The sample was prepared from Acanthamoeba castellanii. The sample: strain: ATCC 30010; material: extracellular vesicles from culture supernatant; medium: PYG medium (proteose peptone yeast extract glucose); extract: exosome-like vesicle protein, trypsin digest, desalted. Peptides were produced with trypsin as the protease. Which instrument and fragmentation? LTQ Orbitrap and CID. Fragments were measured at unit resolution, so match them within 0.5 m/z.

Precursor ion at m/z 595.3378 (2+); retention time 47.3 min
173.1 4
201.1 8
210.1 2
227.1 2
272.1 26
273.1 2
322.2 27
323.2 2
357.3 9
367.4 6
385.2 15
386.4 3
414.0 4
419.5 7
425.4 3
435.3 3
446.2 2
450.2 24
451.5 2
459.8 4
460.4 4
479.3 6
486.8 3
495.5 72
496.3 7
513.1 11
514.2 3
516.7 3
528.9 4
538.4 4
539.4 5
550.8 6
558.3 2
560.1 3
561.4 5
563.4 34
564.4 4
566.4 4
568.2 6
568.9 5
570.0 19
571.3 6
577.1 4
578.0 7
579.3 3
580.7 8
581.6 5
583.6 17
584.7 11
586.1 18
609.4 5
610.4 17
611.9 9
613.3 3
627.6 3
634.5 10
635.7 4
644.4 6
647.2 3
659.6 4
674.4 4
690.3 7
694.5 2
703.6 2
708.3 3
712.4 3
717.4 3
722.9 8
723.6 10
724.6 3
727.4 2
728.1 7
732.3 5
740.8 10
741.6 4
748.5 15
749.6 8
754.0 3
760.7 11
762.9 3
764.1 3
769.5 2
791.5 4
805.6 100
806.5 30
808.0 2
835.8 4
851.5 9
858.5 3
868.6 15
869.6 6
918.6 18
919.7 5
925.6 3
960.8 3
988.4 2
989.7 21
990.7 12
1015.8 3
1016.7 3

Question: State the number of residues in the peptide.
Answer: A total of 11 residues.

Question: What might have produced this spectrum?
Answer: SIAIGNALQFR (prob. 99%)

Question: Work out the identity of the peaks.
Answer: 201.1 [b2], 272.1 [b3], 322.2 [y2], 357.3 [a4], 385.2 [b4], 386.4 [b4 isotope], 450.2 [y3], 495.5 [y9 2+], 538.4 [b6-H2O], 539.4 [b6-NH3], 563.4 [y4], 564.4 [y4 isotope], 609.4 [b7-H2O], 610.4 [b7-NH3], 634.5 [y5], 635.7 [y5 isotope], 723.6 [b8-NH3], 724.6 [b8-NH3 isotope], 748.5 [y6], 749.6 [y6 isotope], 805.6 [y7], 806.5 [y7 isotope], 851.5 [b9-NH3], 868.6 [b9], 869.6 [b9 isotope], 918.6 [y8], 919.7 [y8 isotope], 989.7 [y9], 990.7 [y9 isotope], 1015.8 [b10]

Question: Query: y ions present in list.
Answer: y2, y3, y4, y5, y6, y7, y8 and y9.

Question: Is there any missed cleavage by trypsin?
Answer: No missed cleavages.

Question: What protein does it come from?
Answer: Uncharacterized protein (ACA1_203630, L8GSY8), residues 917 to 927.

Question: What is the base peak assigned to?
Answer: The peak at m/z 805.6 is y7: the last 7 residues (GNALQFR), charge 1+.